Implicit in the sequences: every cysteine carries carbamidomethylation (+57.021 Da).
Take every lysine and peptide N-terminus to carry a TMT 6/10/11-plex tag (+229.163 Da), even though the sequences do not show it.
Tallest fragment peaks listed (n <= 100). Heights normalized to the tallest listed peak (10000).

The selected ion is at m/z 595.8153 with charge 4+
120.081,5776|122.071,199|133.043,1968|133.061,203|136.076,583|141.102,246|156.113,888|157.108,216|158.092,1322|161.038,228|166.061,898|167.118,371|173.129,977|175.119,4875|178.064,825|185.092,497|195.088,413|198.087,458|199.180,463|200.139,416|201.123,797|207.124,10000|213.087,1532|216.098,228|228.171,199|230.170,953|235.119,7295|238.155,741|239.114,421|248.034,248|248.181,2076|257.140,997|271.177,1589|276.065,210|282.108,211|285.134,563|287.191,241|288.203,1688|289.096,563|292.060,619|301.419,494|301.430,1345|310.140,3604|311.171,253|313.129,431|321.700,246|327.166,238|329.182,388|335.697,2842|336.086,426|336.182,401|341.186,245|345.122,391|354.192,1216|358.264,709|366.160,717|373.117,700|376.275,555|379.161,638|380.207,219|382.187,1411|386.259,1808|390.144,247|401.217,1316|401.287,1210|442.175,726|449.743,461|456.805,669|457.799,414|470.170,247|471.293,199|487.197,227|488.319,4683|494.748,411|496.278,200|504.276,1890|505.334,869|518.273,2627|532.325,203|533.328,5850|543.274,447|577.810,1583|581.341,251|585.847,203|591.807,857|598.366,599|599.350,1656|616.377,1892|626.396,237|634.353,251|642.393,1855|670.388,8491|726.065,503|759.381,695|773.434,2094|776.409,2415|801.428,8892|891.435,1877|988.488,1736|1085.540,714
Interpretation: GVFHMPHFIPPDCQSLLR
Chance of being right: 99%
PTMs: only the fixed ones
Formula: C106[13C]4H167N28[15N]O26S2
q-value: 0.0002
Measured neutral mass: 2379.232 Da
Order not fixed by the main ion series: none
Matched peaks:
- 175.119: y1
- 288.203: y2
- 401.287: y3
- 488.319: y4
- 616.377: y5
- 776.409: y6
- 891.435: y7
- 988.488: y8
- 494.748: y8(2+)
- 1085.540: y9
- 543.274: y9(2+)
- 287.191: b1
- 386.259: b2
- 533.328: b3
- 670.388: b4
- 335.697: b4(2+)
- 801.428: b5
- 401.217: b5(2+)
- 449.743: b6(2+)
- 518.273: b7(2+)
- 591.807: b8(2+)
- 157.108: y1-H2O
- 158.092: y1-NH3
- 271.177: y2-NH3
- 471.293: y4-NH3
- 598.366: y5-H2O
- 599.350: y5-NH3
- 759.381: y6-NH3
- 358.264: a2
- 505.334: a3
- 642.393: a4
- 773.434: a5
- 173.129: internal SL-CO
- 185.092: internal PD-CO
- 198.087: internal QS-H2O
- 201.123: internal SL
- 207.124: internal PH-CO
- 213.087: internal PD
- 216.098: internal QS
- 235.119: internal PH
- 257.140: internal FH-CO
- 276.065: internal DC
- 285.134: internal FH
- 289.096: internal CQ
- 310.140: internal PPD
- 311.171: internal QSL-H2O
- 329.182: internal QSL
- 366.160: internal HMP
- 373.117: internal PDC
- 382.187: internal PHF
- 470.170: internal PPDC
- 120.081: Imm-F
- 133.043: Imm-C(cam)
- 230.170: cleaved tag

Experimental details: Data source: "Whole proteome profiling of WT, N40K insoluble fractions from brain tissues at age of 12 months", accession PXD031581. Organism of origin: Mus musculus. The digestion used trypsin. Fragmentation was carried out by HCD, with Q Exactive HF as the instrument.